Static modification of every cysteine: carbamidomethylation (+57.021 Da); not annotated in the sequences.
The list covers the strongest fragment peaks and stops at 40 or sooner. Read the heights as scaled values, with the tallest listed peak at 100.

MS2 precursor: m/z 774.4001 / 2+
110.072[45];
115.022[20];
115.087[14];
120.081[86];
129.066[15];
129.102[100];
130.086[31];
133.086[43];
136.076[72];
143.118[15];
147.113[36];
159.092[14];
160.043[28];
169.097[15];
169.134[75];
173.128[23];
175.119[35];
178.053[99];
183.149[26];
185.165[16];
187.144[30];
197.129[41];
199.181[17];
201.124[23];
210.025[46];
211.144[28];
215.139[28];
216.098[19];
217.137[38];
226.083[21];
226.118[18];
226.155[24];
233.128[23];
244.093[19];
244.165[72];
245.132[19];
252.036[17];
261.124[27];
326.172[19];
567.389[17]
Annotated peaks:
ion	m/z
imm. F	120.081
y1-H2O+	129.102
y1-NH3+	130.086
y1+	147.113
a2+	217.137
y2-H2O+	226.155
y2+	244.165
b2+	245.132
y5+	567.389
Proposed peptide: LMNEFTNMPILPK [strong]
Modifications: none
Formula: C70H114N16O19S2
Calculated monoisotopic mass: 1546.7888 Da
Error: -2.0 ppm
Share of listed intensity explained: 31%
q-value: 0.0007
Order not fixed by the main ion series: L1-M2, N3-M8, P9-L11

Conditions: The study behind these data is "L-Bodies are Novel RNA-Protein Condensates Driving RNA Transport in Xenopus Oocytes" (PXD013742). organism=Xenopus laevis. Sample details: material: oocyte lysate, cross-linked, size-exclusion void-volume fractions; time: stage II oocyte. Proteins were proteolysed with trypsin. MS used: Q Exactive.